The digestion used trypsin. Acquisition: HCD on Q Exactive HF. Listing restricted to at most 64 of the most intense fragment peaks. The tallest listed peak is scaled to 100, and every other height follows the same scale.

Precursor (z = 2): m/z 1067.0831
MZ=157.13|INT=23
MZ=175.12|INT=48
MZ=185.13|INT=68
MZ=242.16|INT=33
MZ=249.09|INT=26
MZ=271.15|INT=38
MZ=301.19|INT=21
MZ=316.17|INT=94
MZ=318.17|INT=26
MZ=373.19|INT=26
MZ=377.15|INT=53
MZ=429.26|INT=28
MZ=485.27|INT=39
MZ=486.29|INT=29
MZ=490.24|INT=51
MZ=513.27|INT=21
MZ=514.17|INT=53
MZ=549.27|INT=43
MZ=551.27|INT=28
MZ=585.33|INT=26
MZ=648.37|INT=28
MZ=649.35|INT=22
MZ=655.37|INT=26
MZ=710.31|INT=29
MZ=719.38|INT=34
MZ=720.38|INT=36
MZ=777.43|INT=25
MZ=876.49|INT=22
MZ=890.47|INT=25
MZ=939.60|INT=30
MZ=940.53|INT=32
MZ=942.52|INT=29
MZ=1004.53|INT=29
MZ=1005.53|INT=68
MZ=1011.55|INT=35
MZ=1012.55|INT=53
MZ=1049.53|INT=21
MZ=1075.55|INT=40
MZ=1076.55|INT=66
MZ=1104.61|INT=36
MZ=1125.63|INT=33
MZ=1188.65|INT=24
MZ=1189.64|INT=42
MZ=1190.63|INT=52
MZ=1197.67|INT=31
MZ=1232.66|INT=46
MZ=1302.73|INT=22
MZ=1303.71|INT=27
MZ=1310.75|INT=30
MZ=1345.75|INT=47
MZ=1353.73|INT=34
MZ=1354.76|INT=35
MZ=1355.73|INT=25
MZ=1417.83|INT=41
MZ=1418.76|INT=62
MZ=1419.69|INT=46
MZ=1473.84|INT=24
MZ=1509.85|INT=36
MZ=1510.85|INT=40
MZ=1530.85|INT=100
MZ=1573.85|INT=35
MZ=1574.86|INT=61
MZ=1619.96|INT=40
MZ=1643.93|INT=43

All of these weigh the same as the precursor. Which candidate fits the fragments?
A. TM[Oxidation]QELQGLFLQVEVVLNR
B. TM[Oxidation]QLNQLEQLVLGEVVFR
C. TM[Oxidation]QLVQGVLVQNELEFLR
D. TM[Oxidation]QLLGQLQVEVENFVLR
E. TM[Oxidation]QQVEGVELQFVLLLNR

Option: D; peptide: TM[Oxidation]QLLGQLQVEVENFVLR. Matching b and y ions: 3 for A, 5 for B, 5 for C, 13 for D and 3 for E.

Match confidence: 99%
What each peak is: y1 (175.12), b2 (249.09), b3 (377.15), b4 (490.24), y6 (777.43), y7 (876.49), y8 (1005.53), b9-H2O (1011.55), y9 (1104.61), y10 (1232.66), y11 (1345.75), y12 (1473.84), y13 (1530.85), y14 (1643.93)